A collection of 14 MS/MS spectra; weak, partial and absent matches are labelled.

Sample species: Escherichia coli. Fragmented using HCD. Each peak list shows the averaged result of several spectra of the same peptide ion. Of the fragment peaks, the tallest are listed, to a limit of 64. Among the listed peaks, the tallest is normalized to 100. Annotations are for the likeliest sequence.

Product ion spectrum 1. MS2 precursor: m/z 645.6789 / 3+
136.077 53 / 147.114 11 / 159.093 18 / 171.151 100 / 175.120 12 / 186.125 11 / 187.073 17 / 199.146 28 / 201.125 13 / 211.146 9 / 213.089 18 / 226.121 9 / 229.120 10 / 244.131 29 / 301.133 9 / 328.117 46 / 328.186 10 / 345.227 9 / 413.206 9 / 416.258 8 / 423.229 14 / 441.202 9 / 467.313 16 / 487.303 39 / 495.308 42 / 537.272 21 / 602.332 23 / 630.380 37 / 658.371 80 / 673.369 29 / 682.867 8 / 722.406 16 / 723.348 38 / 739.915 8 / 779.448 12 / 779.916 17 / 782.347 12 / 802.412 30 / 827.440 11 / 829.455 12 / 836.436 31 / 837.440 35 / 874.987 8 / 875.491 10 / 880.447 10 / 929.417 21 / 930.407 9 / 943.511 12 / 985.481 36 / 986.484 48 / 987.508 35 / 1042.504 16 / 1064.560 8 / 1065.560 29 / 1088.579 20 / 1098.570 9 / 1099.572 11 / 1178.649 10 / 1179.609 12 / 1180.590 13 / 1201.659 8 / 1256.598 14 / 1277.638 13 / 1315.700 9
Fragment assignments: y1+ +K (147.114), y8+ (880.447), y10+ +GK (1065.560), y11+ +L (1178.649), y12++ +W (682.867), y16++ (874.987), b2+ +DA (187.073), b16-H2O++ (837.440), imm(W) (159.093), y16++ 13C (875.491)
Peptide candidates:
- DAGTLLWLGKETTFTGPK	90%
Mods: none; Elemental formula: C89H139N21O27; Share of listed intensity explained: 12%; Source protein: Ribose import ATP-binding protein RbsA (rbsA, P04983)

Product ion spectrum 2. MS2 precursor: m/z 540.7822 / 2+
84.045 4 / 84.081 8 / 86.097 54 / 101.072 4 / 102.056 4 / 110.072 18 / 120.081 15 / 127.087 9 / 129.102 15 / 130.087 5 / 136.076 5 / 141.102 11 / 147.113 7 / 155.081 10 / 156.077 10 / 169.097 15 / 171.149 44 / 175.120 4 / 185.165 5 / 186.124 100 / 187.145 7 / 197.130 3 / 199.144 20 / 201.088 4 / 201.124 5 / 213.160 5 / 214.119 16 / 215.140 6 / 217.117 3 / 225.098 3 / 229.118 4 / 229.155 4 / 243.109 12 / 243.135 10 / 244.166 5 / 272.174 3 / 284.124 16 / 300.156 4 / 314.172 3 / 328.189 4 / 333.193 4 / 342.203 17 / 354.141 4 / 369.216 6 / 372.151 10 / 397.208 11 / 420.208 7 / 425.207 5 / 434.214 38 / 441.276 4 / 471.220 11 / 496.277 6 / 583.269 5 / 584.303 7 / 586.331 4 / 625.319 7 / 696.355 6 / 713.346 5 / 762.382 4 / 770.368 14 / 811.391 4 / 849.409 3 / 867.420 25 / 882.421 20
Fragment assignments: y1+ +K (147.113), y4+ +GSE (420.208), y5+ +Y (583.269), y6+ +L (696.355), y7+ +D (811.391), y8+ +A (882.421), b2+ +VV (199.144), y1-H2O+ (129.102), y1-NH3+ (130.087), a2+ (171.149), int. ADL (300.156), imm(E-H2O) (84.045), imm(K-NH3) (84.081), imm(L/I) (86.097), imm(E) (102.056), imm(Y) (136.076)
Peptide candidates:
- VVADLYGSEK	99%
Mods: none; Elemental formula: C48H77N11O17; Share of listed intensity explained: 30%

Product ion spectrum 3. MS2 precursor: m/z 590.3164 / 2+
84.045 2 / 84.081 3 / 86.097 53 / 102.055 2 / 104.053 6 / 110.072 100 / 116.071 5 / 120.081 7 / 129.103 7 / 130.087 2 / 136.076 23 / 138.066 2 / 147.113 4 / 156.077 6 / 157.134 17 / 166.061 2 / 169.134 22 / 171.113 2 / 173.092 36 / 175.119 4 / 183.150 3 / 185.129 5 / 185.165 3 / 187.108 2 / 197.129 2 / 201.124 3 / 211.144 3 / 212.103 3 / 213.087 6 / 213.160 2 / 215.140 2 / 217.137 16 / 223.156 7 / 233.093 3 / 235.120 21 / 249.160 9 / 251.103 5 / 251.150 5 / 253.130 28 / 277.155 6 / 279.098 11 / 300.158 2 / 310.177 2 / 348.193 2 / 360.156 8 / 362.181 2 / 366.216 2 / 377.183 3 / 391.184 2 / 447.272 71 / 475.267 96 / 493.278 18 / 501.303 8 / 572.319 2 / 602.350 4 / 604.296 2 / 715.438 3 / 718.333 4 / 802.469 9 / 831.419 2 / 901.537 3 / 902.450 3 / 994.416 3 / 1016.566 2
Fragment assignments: y1+ +K (147.113), y5+ (501.303), y6+ +T (602.350), y7+ +L (715.438), y8+ +S (802.469), y9+ +V (901.537), y10+ +D (1016.566), b2+ +YD (279.098), y1-H2O+ (129.103), y1-NH3+ (130.087), b3-H2O+ (360.156), a2+ (251.103), imm(K-NH3) (84.081), imm(L/I) (86.097), imm(Y) (136.076)
Peptide candidates:
- YDVSLTPSGIK	99%
Mods: none; Elemental formula: C53H86N12O18; Share of listed intensity explained: 21%

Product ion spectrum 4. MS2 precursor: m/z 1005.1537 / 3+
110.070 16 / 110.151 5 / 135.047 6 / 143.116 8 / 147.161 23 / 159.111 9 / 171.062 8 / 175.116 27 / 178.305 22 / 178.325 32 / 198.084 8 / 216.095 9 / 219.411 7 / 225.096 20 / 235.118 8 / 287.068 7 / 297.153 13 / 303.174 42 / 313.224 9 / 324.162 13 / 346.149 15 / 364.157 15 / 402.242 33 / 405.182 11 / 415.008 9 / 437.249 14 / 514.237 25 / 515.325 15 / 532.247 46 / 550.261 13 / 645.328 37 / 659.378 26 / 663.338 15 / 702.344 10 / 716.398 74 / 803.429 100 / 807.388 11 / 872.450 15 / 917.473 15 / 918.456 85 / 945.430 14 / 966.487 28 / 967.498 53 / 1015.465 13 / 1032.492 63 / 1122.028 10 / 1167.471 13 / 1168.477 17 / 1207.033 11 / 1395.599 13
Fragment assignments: y1+ +R (175.116), y2+ +Q (303.174), y3+ +V (402.242), y4+ +L (515.325), y6+ +GS (659.378), y7+ +G (716.398), y8+ +S (803.429), y9+ +N[Deamidated] (918.456), y10+ +N (1032.492), b3+ +EPH (364.157), b5+ +SV (550.261), b6+ +I (663.338), b8+ +GS (807.388), y10-NH3+ (1015.465), b3-H2O+ (346.149), b5-H2O+ (532.247), b6-H2O+ (645.328), b7-H2O+ (702.344), int. GAS-H2O (198.084), int. GAS (216.095), int. HS (225.096), int. PH (235.118), int. HSV (324.162), int. HSVI (437.249), imm(H) (110.070)
Peptide candidates:
- EPHSVIGSSC[Carbamidomethyl]IGASVIGGIC[Carbamidomethyl]NN[Deamidated]SGGSLVQR	55%
- EPHSVIGSSC[Carbamidomethyl]IGASVIGGIC[Carbamidomethyl]N[Deamidated]NSGGSLVQR	35%
These differ only in where the modification sits.
Source protein: Quinone-dependent D-lactate dehydrogenase (dld, P06149)

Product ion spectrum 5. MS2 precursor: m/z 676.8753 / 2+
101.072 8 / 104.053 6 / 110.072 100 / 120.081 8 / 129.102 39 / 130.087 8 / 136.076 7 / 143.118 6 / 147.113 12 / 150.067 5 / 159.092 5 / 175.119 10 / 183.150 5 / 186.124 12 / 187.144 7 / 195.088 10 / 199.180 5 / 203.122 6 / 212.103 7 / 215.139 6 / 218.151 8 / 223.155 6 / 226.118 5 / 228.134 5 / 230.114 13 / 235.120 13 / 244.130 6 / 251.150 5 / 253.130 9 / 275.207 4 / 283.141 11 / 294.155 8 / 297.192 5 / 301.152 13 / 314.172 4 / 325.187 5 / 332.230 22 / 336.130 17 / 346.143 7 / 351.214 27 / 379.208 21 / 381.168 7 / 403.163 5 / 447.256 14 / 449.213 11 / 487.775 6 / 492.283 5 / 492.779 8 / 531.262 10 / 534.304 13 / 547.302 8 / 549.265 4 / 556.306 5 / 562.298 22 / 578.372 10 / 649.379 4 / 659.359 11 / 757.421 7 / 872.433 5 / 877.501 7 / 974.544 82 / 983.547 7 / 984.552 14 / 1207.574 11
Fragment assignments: y1+ +R (175.119), y9+ (974.544), y9++ (487.775), y10++ +H (556.306), b4+ (379.208), y5-NH3+ (562.298), y10-H2O++ (547.302), a2+ (101.072), a4+ (351.214), imm(H) (110.072), imm(F) (120.081)
Peptide candidates:
- GALHPGLQFSLGR	90%
Mods: none; Elemental formula: C61H97N19O16; Share of listed intensity explained: 39%

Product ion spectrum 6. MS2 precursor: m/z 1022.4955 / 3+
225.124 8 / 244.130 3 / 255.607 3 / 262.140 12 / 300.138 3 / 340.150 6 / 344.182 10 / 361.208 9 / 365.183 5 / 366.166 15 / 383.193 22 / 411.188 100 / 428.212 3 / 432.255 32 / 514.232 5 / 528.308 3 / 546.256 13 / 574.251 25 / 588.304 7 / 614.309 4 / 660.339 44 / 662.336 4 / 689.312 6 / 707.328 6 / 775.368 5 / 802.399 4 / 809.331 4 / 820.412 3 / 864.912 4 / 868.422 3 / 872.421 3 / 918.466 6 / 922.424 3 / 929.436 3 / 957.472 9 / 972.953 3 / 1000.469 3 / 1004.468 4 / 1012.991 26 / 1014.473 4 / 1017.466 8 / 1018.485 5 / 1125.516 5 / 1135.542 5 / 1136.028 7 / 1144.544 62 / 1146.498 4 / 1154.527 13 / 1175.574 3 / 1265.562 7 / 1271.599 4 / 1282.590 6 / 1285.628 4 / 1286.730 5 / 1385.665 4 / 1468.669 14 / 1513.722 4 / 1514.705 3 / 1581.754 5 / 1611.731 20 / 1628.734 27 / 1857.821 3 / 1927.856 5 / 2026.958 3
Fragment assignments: y2+ +DK (262.140), y3+ +V (361.208), y6+ +PMA (660.339), y7+ +D (775.368), y9+ +NQ (1017.466), y10+ +H (1154.527), y11+ +Q (1282.590), y12+ +W (1468.669), y13+ +L (1581.754), y14++ +F (864.912), y15++ +E (929.436), y16++ +S (972.953), y19++ +ITE (1144.544), y2-H2O+ (244.130), y3-NH3+ (344.182), y5-NH3+ (546.256), y11-NH3+ (1265.562), y16-NH3+ (1927.856), y19-H2O++ (1135.542), y19-NH3++ (1136.028), int. PMA (300.138), int. PMAVD (514.232), y9+ 13C (1018.485)
Peptide candidates:
- [Biotin]-ARPARITESEFLWQHNQDPMAVDK	99%
Mods: biotinylation on the N-terminus; Elemental formula: C134H205N39O40S2; Share of listed intensity explained: 38%; Source protein: Transaldolase B (talB, P0A870)

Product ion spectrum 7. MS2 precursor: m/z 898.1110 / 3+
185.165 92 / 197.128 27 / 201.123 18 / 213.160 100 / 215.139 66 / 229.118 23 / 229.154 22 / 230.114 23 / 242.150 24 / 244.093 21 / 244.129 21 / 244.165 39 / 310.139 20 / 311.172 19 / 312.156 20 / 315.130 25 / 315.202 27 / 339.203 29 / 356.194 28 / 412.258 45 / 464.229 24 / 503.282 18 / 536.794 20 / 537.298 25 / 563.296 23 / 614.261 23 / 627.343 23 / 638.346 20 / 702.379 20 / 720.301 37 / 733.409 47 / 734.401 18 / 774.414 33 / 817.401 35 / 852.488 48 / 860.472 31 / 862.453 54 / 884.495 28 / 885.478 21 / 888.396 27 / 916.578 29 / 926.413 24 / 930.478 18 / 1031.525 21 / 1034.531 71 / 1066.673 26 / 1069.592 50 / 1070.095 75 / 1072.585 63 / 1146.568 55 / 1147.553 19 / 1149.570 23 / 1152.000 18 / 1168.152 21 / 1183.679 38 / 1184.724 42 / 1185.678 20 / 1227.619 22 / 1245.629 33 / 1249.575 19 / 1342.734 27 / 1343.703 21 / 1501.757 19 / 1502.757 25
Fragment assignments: y2+ +PK (244.165), y3+ +A (315.202), y4+ +P (412.258), y6+ +SQ (627.343), y7+ +F (774.414), y9+ +PY (1034.531), b2+ +VI (213.160), a2+ (185.165), int. LQN (356.194)
Peptide candidates:
- VILPLLQNMLC[Glutathione]DPYFSQPAPK	90%
Mods: glutathionylation on C11; Elemental formula: C121H190N28O35S3; Share of listed intensity explained: 22%

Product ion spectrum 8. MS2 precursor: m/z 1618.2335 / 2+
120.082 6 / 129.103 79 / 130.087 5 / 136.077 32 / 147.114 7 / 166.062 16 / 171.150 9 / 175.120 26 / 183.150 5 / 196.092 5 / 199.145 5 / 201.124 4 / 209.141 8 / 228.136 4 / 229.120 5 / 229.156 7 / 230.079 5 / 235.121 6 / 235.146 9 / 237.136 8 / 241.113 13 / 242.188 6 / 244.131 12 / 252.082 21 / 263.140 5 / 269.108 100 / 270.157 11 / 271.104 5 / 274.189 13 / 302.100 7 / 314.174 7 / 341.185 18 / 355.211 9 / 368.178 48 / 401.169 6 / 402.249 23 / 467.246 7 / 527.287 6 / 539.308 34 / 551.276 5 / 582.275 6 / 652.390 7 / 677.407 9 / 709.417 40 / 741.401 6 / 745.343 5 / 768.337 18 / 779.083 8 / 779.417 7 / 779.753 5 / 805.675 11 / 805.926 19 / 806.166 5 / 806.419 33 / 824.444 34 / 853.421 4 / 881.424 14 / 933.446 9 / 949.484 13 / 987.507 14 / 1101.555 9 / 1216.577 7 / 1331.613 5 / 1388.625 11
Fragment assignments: y1+ +R (175.120), y2+ +V (274.189), y3+ +Q (402.249), y4+ +H (539.308), y5+ +L (652.390), y6+ +G (709.417), y7+ +D (824.444), y8+ +Y (987.507), y9+ +N (1101.555), y10+ +D (1216.577), y11+ +D (1331.613), y12+ +G (1388.625), int. DGE (302.100), int. VVD (314.174), int. VDGE (401.169), imm(Y) (136.077)
Peptide candidates:
- M[Oxidation]HVVDGEIKYVETDNTGDDNYDGLHQVR	90%
Mods: oxidation on M1; Elemental formula: C136H207N39O51S; Share of listed intensity explained: 30%; Source protein: Dimethyl sulfoxide reductase DmsA (dmsA, P18775)

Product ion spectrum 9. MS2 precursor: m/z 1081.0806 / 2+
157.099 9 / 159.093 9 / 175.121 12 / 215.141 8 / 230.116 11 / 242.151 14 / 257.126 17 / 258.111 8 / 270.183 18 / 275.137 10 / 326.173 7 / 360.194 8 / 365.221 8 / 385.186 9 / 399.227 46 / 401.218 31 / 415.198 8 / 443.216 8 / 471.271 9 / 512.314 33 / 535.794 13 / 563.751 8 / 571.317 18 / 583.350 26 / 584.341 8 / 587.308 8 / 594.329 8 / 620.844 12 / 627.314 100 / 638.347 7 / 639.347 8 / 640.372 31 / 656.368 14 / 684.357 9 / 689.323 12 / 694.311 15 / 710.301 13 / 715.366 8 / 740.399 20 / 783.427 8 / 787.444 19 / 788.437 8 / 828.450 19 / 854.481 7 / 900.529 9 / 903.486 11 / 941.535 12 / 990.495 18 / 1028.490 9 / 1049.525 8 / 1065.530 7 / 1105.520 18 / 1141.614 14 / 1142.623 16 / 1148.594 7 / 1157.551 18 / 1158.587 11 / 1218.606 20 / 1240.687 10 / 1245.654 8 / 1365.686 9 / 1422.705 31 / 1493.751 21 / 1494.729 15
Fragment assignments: y1+ +R (175.121), y3+ +PE (401.218), y5+ +PE (627.314), y6+ +I (740.399), y8+ +SY (990.495), y9+ +D (1105.520), y10+ +L (1218.606), y11+ +F (1365.686), y12+ +G (1422.705), y13+ +A (1493.751), b12-H2O+ (1240.687), b12-H2O++ (620.844), int. LAG (242.151)
Peptide candidates:
- AKILELAGFLDSYIPEPER	99%
Mods: none; Elemental formula: C100H157N23O30; Share of listed intensity explained: 33%

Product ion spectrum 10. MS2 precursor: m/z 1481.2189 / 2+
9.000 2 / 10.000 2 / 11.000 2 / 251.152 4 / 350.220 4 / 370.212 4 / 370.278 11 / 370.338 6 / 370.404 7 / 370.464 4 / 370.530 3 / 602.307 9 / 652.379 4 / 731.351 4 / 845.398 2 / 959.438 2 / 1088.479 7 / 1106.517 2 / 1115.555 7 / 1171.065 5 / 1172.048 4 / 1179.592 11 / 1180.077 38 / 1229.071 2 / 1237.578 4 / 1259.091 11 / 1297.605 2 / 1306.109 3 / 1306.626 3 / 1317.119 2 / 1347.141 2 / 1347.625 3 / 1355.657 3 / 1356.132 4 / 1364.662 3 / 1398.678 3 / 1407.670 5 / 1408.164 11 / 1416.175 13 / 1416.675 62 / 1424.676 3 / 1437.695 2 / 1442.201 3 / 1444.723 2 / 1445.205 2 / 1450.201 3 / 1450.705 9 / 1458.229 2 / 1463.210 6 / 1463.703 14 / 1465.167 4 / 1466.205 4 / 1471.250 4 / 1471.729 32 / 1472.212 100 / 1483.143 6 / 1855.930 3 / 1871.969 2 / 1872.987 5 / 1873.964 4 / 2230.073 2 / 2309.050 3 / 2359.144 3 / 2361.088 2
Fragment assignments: y17+ (1873.964), y23++ (1306.626), y24++ +V (1356.132), y25++ +H (1424.676), b2+ +LH (251.152), b3+ +V (350.220), b5+ +HD (602.307), b6+ +E (731.351), b7+ +N (845.398), b8+ +N (959.438), b9+ +E (1088.479), b24++ (1364.662), b25++ +S (1408.164), y17-H2O+ (1855.930), y21-NH3++ (1172.048), y22-H2O++ (1229.071), y23-H2O++ (1297.605), y24-H2O++ (1347.141), y24-NH3++ (1347.625), y25-NH3++ (1416.175), b24-H2O++ (1355.657), p-H2O++ (1472.212)
Peptide candidates:
- LHVHDENNECGIGDVVEIRECRPLSK	90%
Mods: none; Elemental formula: C123H201N39O42S2; Share of listed intensity explained: 38%; Source protein: Small ribosomal subunit protein uS17 (rpsQ, P0AG63)

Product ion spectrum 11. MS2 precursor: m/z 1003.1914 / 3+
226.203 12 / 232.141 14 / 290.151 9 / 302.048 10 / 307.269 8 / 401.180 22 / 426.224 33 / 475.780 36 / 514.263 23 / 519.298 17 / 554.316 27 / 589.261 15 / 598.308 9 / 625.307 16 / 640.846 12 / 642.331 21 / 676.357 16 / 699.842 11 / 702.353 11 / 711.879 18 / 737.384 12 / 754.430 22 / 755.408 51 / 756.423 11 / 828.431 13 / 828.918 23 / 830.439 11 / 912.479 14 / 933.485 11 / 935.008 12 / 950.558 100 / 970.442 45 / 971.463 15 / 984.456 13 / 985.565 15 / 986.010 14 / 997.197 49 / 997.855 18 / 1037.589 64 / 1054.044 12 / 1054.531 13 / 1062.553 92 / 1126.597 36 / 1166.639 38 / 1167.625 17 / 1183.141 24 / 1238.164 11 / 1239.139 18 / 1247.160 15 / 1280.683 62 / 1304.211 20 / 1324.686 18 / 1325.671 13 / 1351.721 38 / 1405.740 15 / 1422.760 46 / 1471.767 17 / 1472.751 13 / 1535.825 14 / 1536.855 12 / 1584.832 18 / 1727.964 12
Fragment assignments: y2+ +GR (232.141), y4+ +GH (426.224), y5+ +K (554.316), y7+ +TV (754.430), y9+ +PV (950.558), y9++ (475.780), y12+ +NES (1280.683), y12++ (640.846), y13+ +A (1351.721), y13++ (676.357), y14+ +A (1422.760), y14++ (711.879), y15+ +I (1535.825), y25++ (1304.211), b4+ (401.180), b5+ +L (514.263), b6+ +Q (642.331), b7+ +L (755.408), b10+ +KPG (1037.589), b10++ (519.298), b11+ +E (1166.639), b13+ +SA (1324.686), b14+ +F[Deamidated] (1472.751), b16++ +IA (828.918), b19++ +ANE (986.010), y14-NH3+ (1405.740), y21-H2O++ (1054.044), y21-NH3++ (1054.531), y24-NH3++ (1239.139), b6-NH3+ (625.307), b7-H2O+ (737.384), b18-H2O++ (912.479), p-H2O+++ (997.197), b7+ 13C (756.423), b11+ 13C (1167.625), b13+ 13C (1325.671)
Peptide candidates:
- GSQQLQLKPGESAF[Deamidated]IAANESPVTVKGHGR	99%
Mods: deamidation on F14; Elemental formula: C130H211N39O43; Share of listed intensity explained: 67%; Source protein: Mannose-6-phosphate isomerase (manA, P00946)

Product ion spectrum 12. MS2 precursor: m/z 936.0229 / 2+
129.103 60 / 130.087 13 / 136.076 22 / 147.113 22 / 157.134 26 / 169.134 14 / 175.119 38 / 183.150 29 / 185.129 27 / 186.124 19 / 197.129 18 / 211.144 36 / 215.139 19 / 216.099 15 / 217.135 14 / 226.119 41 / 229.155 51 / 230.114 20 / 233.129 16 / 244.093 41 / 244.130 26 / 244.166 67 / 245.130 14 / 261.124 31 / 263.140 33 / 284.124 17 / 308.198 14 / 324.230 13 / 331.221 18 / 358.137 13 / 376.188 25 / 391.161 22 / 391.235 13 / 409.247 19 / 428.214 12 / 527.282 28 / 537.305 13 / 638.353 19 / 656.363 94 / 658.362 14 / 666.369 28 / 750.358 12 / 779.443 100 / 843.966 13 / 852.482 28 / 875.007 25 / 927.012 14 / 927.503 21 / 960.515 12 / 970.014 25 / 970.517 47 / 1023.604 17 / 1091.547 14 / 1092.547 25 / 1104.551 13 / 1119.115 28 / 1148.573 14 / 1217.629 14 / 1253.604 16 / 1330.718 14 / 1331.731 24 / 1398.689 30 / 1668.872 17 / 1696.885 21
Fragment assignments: y1+ +R (175.119), y2+ +R (331.221), y13++ (779.443), y14++ +E (843.966), b2+ +AI (185.129), y9-NH3+ (1104.551), y10-NH3+ (1217.629), y11-NH3+ (1330.718), a2+ (157.134), p-H2O++ (927.012), p-NH3++ (927.503), int. PLL (324.230), imm(Y) (136.076)
Peptide candidates:
- AIEPLLLEYLQAGERR	90%
Mods: none; Elemental formula: C84H139N23O25; Share of listed intensity explained: 21%; Source protein: Molybdenum cofactor guanylyltransferase (mobA, P32173)

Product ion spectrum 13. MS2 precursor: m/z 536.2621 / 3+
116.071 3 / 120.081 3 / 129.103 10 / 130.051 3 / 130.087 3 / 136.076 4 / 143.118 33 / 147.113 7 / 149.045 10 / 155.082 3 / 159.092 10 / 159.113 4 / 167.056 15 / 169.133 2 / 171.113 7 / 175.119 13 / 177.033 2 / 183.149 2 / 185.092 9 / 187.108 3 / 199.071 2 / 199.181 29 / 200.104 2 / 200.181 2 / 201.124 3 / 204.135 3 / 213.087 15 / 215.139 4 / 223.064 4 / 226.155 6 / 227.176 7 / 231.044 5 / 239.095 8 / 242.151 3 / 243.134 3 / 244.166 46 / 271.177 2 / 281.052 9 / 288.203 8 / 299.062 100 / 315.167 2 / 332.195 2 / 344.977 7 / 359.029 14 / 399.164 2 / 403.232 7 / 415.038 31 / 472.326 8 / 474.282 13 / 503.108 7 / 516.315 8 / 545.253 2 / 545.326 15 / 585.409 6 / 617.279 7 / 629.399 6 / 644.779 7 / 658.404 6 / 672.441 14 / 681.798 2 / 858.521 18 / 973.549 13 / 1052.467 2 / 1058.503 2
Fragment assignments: y1+ +R (175.119), y2+ +L (288.203), y3+ +W (474.282), y4+ +A (545.326), y5+ +L (658.404), b2+ +LI (227.176), y2-NH3+ (271.177), y9-H2O++ (681.798), a2+ (199.181), imm(W) (159.092), a2+ 13C (200.181)
Peptide candidates:
- LIQADC[Glutathione]LAWLR	99%
Mods: glutathionylation on C6; Elemental formula: C69H111N19O21S2; Share of listed intensity explained: 18%; Source protein: Ribosomal RNA large subunit methyltransferase K/L (rlmL, P75864)

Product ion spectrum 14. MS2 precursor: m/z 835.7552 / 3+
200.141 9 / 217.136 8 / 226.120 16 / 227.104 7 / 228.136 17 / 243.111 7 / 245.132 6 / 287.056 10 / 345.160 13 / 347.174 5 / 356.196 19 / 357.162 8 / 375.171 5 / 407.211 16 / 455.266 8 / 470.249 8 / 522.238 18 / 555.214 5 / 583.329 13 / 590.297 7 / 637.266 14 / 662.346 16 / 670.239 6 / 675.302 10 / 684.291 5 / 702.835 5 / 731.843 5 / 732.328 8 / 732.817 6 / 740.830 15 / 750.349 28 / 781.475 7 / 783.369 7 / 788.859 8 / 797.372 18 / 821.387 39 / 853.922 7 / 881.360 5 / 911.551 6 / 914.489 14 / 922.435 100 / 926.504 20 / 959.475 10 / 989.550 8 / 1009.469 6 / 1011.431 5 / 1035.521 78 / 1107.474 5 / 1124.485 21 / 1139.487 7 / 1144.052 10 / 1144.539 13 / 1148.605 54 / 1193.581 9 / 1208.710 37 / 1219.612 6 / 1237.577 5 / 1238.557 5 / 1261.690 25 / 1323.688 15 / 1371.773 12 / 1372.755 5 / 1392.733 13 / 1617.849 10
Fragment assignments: y3+ +TMR (407.211), y4+ +D (522.238), y5+ +D (637.266), y6+ +I (750.349), y7+ +A (821.387), y8+ +T (922.435), y9+ +I (1035.521), y10+ +L (1148.605), y11+ +L (1261.690), b2+ +LN (228.136), b3+ +Q (356.196), b4+ +V (455.266), b17-NH3++ (926.504), a2+ (200.141), int. PQ (226.120), int. NQ (243.111)
Peptide candidates:
- LNQVCAKDPQM[Oxidation]LLITAIDDTMR	90%
- LNQVCAKDP[Oxidation]QMLLITAIDDTMR	5%
These differ only in where the modification sits.
Mods: oxidation on M11; Elemental formula: C105H181N29O35S3; Share of listed intensity explained: 51%; Source protein: Uncharacterized protein YmgD (ymgD, P0AB46)